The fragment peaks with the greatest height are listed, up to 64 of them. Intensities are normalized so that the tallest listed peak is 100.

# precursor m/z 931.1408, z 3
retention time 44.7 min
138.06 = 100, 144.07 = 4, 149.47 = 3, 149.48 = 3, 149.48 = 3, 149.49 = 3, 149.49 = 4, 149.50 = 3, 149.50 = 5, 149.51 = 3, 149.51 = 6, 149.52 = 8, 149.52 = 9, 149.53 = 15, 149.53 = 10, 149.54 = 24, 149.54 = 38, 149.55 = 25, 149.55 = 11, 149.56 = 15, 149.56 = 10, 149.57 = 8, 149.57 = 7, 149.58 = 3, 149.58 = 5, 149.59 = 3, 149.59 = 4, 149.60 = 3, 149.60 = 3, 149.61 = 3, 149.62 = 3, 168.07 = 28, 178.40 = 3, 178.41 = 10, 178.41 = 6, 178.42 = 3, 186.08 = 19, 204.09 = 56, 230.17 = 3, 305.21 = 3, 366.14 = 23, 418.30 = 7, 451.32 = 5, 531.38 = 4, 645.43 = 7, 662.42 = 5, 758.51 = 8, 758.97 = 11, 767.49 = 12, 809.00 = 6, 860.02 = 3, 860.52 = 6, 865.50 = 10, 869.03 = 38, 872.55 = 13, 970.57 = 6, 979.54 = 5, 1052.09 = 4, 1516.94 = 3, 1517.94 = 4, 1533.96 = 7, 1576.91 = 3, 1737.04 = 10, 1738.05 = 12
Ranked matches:
1. [TMTpro]-LLNINPN[Glycan:HexNAc3Hex4]K[TMTpro] (strong)
Elemental formula: C105[13C]14H201N17[15N]4O53 | Intensity explained: 53% | From protein: Lysosome-associated membrane glycoprotein 1 (LAMP1, P11279) | Measured neutral mass: 2790.401 Da
Ions assigned: 138.06 [HexNAc fragment]; 204.09 [HexNAc]; 869.03 [Y1++]; 168.07 [HexNAc-2H2O]; 366.14 [HexHexNAc]; 186.08 [HexNAc-H2O]; 872.55 [b(5)]; 1738.05 [Y1 isotope]; 767.49 [Y0++]; 1737.04 [Y1]; 758.51 [b(4)]; 418.30 [b(1)]; 1533.96 [Y0]; 645.43 [b(3)]; 970.57 [Y2++]; 451.32 [y(1)]; 662.42 [y(3)]; 144.07 [HexNAc fragment]; 531.38 [b(2)]; 305.21 [whole tag]

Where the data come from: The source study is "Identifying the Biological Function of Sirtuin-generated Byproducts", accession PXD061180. Source species: Homo sapiens. Protein digestion was performed with trypsin. MS2 spectra: HCD, acquired on Orbitrap Fusion Lumos.